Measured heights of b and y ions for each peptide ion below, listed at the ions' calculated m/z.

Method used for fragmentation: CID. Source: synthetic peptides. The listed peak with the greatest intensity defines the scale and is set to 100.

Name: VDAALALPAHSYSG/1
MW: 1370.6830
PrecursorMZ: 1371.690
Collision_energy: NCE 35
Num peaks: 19
413.167 1 y(4)
470.261 1 b(5)
541.298 3 b(6)
550.226 12 y(5)
621.263 1 y(6)
654.382 7 b(7)
718.315 100 y(7)
751.435 1 b(8)
822.472 2 b(9)
831.400 23 y(8)
902.437 10 y(9)
959.531 28 b(10)
1015.521 7 y(10)
1046.563 25 b(11)
1086.558 5 y(11)
1157.595 44 y(12)
1209.626 25 b(12)
1272.622 1 y(13)
1296.658 22 b(13)

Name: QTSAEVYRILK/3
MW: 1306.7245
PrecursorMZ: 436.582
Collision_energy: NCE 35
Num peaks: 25
147.113 17 y(1)
187.144 2 y(3)++
230.114 4 b(2)
260.197 3 y(2)
265.195 4 y(4)++
317.146 1 b(3)
346.726 26 y(5)++
373.281 6 y(3)
396.261 75 y(6)++
460.782 75 y(7)++
468.233 2 b(8)++
496.300 54 y(8)++
517.225 6 b(5)
524.775 4 b(9)++
529.382 3 y(4)
539.816 100 y(9)++
581.317 29 b(10)++
590.340 13 y(10)++
616.294 2 b(6)
692.445 6 y(5)
791.514 1 y(6)
920.556 1 y(7)
935.458 1 b(8)
991.594 1 y(8)
1048.542 1 b(9)

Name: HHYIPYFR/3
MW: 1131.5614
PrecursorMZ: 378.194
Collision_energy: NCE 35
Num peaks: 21
138.066 1 b(2)++
175.119 1 y(1)
219.598 1 b(3)++
275.125 3 b(2)
276.140 39 b(4)++
291.655 100 y(4)++
322.187 2 y(2)
324.666 2 b(5)++
348.197 1 y(5)++
406.198 1 b(6)++
429.729 1 y(6)++
438.188 12 b(3)
479.732 1 b(7)++
485.251 3 y(3)
498.259 1 y(7)++
551.273 33 b(4)
582.303 50 y(4)
648.325 1 b(5)
695.388 1 y(5)
811.389 1 b(6)
858.451 1 y(6)

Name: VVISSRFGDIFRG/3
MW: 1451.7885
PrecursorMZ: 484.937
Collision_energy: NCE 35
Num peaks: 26
190.108 1 y(3)++
199.144 13 b(2)
232.140 1 y(2)
246.650 1 y(4)++
304.164 1 y(5)++
312.228 2 b(3)
321.700 1 b(6)++
379.209 1 y(3)
395.235 1 b(7)++
399.260 1 b(4)
423.745 1 b(8)++
492.293 1 y(4)
527.775 5 y(9)++
537.801 1 b(10)++
571.291 17 y(10)++
607.320 1 y(5)
611.335 1 b(11)++
627.833 100 y(11)++
642.393 1 b(6)
664.341 1 y(6)
677.367 5 y(12)++
689.385 1 b(12)++
789.462 1 b(7)
811.410 1 y(7)
961.510 1 b(9)
1074.594 1 b(10)

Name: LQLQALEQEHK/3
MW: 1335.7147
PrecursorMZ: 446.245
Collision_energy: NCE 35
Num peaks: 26
142.589 1 y(2)++
147.113 1 y(1)
207.111 1 y(3)++
242.150 13 b(2)
271.140 1 y(4)++
284.172 1 y(2)
335.661 1 y(5)++
355.234 1 b(3)
392.203 1 y(6)++
413.214 1 y(3)
427.722 3 y(7)++
483.293 5 b(4)
491.751 5 y(8)++
541.273 2 y(4)
548.293 100 y(9)++
554.330 2 b(5)
595.812 1 b(10)++
612.323 15 y(10)++
667.414 1 b(6)
670.315 3 y(5)
783.400 1 y(6)
796.456 1 b(7)
854.437 3 y(7)
924.515 1 b(8)
982.495 1 y(8)
1053.557 1 b(9)